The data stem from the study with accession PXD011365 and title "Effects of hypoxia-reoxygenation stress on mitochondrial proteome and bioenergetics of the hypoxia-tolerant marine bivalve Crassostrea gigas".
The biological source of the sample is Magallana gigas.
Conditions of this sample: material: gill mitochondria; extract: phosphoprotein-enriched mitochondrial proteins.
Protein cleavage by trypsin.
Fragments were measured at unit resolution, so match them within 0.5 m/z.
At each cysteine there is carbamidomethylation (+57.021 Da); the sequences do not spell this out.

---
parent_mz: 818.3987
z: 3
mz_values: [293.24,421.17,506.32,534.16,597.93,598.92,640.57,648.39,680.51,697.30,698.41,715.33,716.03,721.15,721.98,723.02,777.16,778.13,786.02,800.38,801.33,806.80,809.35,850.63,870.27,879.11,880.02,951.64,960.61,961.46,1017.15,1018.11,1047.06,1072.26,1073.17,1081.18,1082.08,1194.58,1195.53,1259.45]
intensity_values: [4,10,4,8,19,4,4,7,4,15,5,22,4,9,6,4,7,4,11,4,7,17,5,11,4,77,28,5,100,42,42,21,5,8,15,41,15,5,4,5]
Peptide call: YEQIYGEQFTPCQLLLDHAK (0.99)
Modified residues: only the fixed ones
Error: +0.4 ppm
Explained intensity: 64%
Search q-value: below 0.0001
Precursor neutral mass: 2452.174 Da
Stretches of unproven order: Y1-E2, Q8-F9, P11-Q13, L14-K20
Annotated peaks: [(293.24, "b2"), (421.17, "b3"), (534.16, "b4"), (597.93, "y10²⁺"), (648.39, "y11²⁺"), (697.30, "b5"), (698.41, "b5 isotope"), (721.15, "y18³⁺"), (786.02, "y13²⁺"), (809.35, "y7"), (850.63, "y14²⁺"), (879.11, "y15²⁺"), (951.64, "y16-H2O²⁺"), (960.61, "y16²⁺"), (1017.15, "y17²⁺"), (1072.26, "y18-H2O²⁺"), (1081.18, "y18²⁺"), (1194.58, "y10"), (1195.53, "y10 isotope"), (1259.45, "b10")]